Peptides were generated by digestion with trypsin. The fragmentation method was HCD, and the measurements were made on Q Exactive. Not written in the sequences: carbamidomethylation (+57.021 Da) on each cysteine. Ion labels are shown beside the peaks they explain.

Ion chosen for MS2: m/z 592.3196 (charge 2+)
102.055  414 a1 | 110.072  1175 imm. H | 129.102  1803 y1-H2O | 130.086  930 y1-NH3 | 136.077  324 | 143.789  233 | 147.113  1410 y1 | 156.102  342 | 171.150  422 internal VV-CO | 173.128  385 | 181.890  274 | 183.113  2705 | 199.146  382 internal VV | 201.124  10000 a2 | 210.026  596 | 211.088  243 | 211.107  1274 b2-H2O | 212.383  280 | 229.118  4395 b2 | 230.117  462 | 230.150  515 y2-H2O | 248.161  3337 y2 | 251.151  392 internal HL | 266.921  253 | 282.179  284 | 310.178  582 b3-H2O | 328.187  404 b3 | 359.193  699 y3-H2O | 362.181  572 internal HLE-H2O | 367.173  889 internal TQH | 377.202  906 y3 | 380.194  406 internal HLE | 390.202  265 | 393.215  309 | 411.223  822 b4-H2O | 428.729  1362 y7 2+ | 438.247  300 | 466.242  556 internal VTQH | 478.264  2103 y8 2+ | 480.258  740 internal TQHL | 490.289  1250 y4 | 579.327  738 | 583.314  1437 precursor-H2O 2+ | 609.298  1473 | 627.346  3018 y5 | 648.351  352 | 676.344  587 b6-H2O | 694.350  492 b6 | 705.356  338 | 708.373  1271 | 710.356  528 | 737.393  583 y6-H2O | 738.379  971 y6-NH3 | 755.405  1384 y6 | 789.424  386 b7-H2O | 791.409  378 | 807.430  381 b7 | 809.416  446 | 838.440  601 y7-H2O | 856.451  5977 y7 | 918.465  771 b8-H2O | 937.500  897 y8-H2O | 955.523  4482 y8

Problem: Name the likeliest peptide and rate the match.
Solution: EVVTQHLETK - very strong

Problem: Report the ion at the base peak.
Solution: Identity of m/z 201.124: a2 - the first 2 residues (EV), charge 1+, minus CO.

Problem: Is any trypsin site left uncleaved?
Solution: Missed cleavages: none.